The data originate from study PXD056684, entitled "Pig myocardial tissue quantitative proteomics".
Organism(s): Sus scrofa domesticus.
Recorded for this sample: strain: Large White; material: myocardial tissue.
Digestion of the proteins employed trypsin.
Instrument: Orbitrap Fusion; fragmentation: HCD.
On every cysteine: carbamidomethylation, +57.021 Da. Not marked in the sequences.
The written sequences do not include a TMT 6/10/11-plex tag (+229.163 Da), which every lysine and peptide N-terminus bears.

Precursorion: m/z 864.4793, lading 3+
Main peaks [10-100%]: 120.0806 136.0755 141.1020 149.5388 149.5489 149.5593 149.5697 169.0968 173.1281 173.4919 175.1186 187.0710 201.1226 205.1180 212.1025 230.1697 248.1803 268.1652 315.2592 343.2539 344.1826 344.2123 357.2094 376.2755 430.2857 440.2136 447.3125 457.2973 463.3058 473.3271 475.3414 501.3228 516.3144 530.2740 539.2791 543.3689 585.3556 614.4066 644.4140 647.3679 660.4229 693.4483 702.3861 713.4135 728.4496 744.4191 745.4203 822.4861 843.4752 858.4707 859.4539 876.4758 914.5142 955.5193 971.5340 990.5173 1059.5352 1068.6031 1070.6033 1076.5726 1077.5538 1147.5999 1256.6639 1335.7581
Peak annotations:
m/z 175.1186: y_1 +R
m/z 516.3144: y_4 +IVE
m/z 744.4191: y_6 +VE
m/z 858.4707: y_7 +N
m/z 955.5193: y_8 +P
m/z 1068.6031: y_9 +I
m/z 1335.7581: y_12 +PAV
m/z 343.2539: b_1 +I
m/z 430.2857: b_2 +S
m/z 501.3228: b_3 +A
m/z 614.4066: b_4 +I
m/z 728.4496: b_5 +N
m/z 843.4752: b_6 +D
m/z 914.5142: b_7 +A
m/z 971.5340: b_8 +G
m/z 1070.6033: b_9 +V
m/z 1256.6639: b_11 +GE
m/z 315.2592: a_1
m/z 473.3271: a_3
m/z 268.1652: int PAV
m/z 440.2136: int PNVE
m/z 230.1697: cleaved tag
Rank 1: ISAINDAGVGEPAVIPNVEIVER
Probability: 0.99
PTMs: only the fixed ones
Calculated mass: 2590.4169 Da
Error: -0.3 ppm
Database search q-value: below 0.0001
Precursor neutral mass: 2590.416 Da